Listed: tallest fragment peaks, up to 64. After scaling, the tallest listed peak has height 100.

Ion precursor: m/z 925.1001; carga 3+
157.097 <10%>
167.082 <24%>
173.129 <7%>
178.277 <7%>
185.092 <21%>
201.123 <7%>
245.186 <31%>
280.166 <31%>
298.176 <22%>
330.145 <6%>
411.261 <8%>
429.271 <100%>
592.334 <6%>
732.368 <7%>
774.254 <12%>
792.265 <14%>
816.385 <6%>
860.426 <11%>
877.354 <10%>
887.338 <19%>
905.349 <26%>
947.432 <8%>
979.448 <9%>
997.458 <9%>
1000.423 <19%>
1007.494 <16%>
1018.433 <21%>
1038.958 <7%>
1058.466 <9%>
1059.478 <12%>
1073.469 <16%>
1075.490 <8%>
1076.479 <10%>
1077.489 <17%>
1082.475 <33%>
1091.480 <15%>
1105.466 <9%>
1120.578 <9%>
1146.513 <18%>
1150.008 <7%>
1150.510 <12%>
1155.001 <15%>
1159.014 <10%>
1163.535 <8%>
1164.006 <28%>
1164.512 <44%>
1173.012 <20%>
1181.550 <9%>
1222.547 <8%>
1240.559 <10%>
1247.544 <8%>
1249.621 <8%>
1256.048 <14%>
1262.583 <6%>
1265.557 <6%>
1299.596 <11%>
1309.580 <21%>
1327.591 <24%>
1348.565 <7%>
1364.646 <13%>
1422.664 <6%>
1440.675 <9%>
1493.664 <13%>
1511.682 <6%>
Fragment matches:
  1076.479 y(10)
  1262.583 y(12)
  732.368 b(6)
  860.426 b(7)
  1007.494 b(8)
  1120.578 b(9)
  1249.621 b(10)
  1364.646 b(11)
  947.432 y(9)-H2O
  1058.466 y(10)-H2O
  1150.510 y(20)-H2O²⁺
  1240.559 b(22)-H2O²⁺
Suggested sequence: VREAFEQFLEDFSVQ[Ammonia-loss]STDTGEVEK
Confidence in the match: 0.35
Also possible: another sequence or form (0.65)

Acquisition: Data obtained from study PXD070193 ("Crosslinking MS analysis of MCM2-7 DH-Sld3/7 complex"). Origin (species): Saccharomyces cerevisiae. Sample conditions: run type: fraction series; material: purified MCM2-7 double hexamer-Sld3/Sld7 protein complex; treatment: BS3 crosslinking; dose: 5 mM BS3; extract: tryptic peptides, size exclusion enriched crosslinked peptides; fraction: SEC fraction 7. Proteolysis: trypsin. What were the spectra measured on? Orbitrap Fusion Lumos.